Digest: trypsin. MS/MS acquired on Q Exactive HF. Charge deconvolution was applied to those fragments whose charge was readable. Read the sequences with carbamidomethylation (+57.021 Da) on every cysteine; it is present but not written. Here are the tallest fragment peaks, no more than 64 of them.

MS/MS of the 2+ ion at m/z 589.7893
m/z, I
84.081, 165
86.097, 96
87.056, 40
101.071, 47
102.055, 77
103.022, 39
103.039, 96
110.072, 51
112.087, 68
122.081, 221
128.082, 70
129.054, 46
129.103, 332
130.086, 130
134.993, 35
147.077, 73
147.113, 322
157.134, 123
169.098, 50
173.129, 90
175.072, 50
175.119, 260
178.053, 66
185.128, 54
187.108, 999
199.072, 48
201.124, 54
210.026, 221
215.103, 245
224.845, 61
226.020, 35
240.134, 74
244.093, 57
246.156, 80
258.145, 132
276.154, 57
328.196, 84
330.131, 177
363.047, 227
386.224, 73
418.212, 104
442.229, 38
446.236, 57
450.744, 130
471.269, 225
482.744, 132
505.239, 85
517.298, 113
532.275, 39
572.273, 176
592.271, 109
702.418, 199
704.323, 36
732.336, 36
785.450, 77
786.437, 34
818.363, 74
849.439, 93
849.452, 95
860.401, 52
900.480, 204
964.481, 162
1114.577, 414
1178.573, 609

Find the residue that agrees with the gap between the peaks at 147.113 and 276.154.
It works out to 129.041, which fits glutamate (E) (residue mass 129.043).

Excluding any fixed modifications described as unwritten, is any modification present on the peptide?
Yes. On the peptide: oxidation on M4.

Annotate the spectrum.
84.081 = immonium K-NH3; 86.097 = immonium L/I; 101.071 = immonium Q; 102.055 = immonium E; 129.103 = y_1-H2O; 130.086 = y_1-NH3; 147.113 = y_1; 187.108 = a_2; 215.103 = b_2; 258.145 = y_2-H2O; 276.154 = y_2; 330.131 = b_3; 450.744 = y_8-CH4SO++; 482.744 = y_8++; 517.298 = y_4; 532.275 = y_9++; 702.418 = y_6; 785.450 = y_7-CH4SO; 849.452 = y_7; 900.480 = y_8-CH4SO; 964.481 = y_8; 1178.573 = p

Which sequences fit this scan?
DVDM(ox)GKLQEK
Posterior probability: 0.99

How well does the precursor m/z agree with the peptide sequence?
By calculation the m/z is 589.7897, which means an error of -0.7 ppm.